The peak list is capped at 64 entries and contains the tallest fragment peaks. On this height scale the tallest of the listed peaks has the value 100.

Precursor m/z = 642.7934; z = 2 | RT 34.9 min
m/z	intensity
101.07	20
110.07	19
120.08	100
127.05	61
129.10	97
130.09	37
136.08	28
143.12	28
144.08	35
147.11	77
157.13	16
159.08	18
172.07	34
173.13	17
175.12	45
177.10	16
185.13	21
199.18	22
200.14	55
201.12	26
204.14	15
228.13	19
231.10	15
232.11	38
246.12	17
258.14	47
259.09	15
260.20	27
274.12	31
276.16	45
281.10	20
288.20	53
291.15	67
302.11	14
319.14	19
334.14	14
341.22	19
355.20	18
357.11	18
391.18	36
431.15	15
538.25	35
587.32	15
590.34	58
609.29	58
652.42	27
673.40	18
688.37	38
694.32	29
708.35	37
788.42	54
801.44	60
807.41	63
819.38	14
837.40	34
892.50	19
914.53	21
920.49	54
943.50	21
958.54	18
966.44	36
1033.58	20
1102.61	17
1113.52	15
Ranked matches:
- (cam)-NFEEVAFDEK [80%]
- another sequence or form [20%]
Neutral mass: 1283.572 Da
Fragment matches:
* 120.08 = immonium F
* 129.10 = y1-18
* 130.09 = y1-17
* 144.08 = a1
* 147.11 = y1
* 172.07 = b1
* 258.14 = y2-18
* 276.16 = y2
* 291.15 = a2
* 302.11 = b2-17
* 319.14 = b2
* 334.14 = internal AFD
* 391.18 = y3
* 431.15 = b3-17
* 538.25 = y4
* 609.29 = y5
* 708.35 = y6
* 819.38 = y7-18
* 837.40 = y7
* 966.44 = y8
* 1113.52 = y9

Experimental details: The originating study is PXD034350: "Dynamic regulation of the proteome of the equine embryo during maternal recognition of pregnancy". Sample: Equus caballus. The protein sample was treated with trypsin for digestion. Setup: Q Exactive HF, HCD.